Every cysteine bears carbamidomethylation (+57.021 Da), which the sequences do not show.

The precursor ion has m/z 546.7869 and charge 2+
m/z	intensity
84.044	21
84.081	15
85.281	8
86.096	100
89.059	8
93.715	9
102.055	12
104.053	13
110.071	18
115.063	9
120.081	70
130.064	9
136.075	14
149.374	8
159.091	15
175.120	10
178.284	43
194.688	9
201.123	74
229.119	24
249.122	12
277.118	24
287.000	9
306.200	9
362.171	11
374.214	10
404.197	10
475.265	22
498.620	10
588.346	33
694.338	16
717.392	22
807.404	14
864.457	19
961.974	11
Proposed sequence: DIFELTGAAR
Conf.: 99%
Modified residues: none | Elemental formula: C48H77N13O16 | Error: -1.7 ppm | Explained intensity: 63% | Bond coverage: 6 of 9 | Specificity: one end was not made by the enzyme
What each peak is:
  86.10 immonium L/I
  201.12 a2
  120.08 immonium F
  588.35 y6
  229.12 b2
  277.12 FE internal
  717.39 y7
  475.27 y5
  84.04 immonium E-H2O
  864.46 y8
  249.12 FE-CO internal
  102.06 immonium E
  175.12 y1
  374.21 y4

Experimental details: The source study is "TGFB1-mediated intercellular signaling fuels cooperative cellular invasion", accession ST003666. The sample was taken from Homo sapiens. The study asks how leader and follower cell subpopulations, isolated from a collectively invading cancer cell population by image-guided selection (SaGA), communicate during cooperative invasion. Conditioned media from the two subpopulations were compared by label-free proteomics to define differences in their secreted proteins. Conditions of this sample: material: conditioned medium; strain: leader subpopulation. Proteolysis: trypsin. MS/MS on Thermo Orbitrap Fusion Lumos Tribrid, fragmentation by HCD.